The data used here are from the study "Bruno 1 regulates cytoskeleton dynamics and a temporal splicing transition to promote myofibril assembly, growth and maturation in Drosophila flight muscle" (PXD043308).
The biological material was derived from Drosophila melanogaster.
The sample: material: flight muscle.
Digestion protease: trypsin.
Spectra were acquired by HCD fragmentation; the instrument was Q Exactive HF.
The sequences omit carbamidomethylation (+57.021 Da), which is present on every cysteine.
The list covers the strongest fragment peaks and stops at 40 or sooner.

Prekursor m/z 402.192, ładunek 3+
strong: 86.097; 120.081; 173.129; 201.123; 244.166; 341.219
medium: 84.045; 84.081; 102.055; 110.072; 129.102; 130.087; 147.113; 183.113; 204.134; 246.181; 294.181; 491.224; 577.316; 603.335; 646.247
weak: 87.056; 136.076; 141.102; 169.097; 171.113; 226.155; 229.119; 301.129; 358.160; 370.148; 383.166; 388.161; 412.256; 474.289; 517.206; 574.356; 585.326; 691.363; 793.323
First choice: SYHEEFAPPK
Confidence in the match: firm, 99%
Runners-up: -
Modifications: none; Theoretical neutral mass: 1203.5560 Da; Backbone bonds with an ion: 7 of 9; Protein match: Adenylate kinase 2 (Ak2, Q9U915); Neutral mass: 1203.554 Da
Fragment matches:
- 147.113: y1
- 244.166: y2
- 341.219: y3
- 171.113: y3^2+
- 412.256: y4
- 388.161: b3
- 517.206: b4
- 646.247: b5
- 793.323: b6
- 129.102: y1-18
- 130.087: y1-17
- 226.155: y2-18
- 370.148: b3-18
- 84.045: imm(E-18)
- 84.081: imm(K-17)
- 102.055: imm(E)
- 110.072: imm(H)
- 120.081: imm(F)
- 136.076: imm(Y)